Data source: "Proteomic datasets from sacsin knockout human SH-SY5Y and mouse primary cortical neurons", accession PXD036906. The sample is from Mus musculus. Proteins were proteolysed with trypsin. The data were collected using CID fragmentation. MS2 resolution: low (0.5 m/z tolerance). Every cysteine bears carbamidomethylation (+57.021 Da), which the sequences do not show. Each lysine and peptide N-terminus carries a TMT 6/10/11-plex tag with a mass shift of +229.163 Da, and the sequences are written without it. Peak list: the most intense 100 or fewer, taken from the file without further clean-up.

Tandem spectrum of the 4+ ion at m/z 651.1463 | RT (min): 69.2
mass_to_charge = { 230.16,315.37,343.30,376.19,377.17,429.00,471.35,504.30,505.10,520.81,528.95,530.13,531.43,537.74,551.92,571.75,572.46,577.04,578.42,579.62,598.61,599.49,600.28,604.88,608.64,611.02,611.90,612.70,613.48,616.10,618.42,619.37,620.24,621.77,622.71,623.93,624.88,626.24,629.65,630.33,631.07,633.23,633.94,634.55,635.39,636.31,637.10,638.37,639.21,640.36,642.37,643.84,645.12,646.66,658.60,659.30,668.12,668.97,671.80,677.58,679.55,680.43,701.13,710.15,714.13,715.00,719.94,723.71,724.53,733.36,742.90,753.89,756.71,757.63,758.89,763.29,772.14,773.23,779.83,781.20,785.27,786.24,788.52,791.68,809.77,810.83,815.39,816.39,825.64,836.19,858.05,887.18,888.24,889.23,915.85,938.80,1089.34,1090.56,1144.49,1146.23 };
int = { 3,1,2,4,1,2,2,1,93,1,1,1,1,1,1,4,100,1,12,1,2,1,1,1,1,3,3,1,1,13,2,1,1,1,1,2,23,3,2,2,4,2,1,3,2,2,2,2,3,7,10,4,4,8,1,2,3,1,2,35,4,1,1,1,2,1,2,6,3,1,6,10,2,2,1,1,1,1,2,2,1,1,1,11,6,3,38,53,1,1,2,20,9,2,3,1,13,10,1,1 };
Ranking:
#1 LTQSLDSDKPKEPVK - 99%
Mods: only the fixed ones
Formula: C105[13C]16H205N23[15N]4O34
Calculated mass: 2600.5560 Da
Mass error: +0.0 ppm
Share of listed intensity explained: 34%
Backbone bonds with an ion: 5 of 14
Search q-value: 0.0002
From protein: Ras association (RalGDS/AF-6) and pleckstrin homology domains 1 (Raph1, F2Z3U3)
Species: Mus musculus
Precursor neutral mass: 2600.556 Da
Residues whose order the peaks leave open: T2-D6, S7-D8, P10-V14
Fragment annotation: 376.19 is y1, 578.42 is y6^2, 505.10 is y7^3, 858.05 is y9^2, 753.89 is y14^3, 887.18 is b6, 1089.34 is b8, 642.37 is b4-NH3 or y11-H2O^3, 677.58 is y12^3 or b12^3, 377.17 is y1+i, 888.24 is b6+i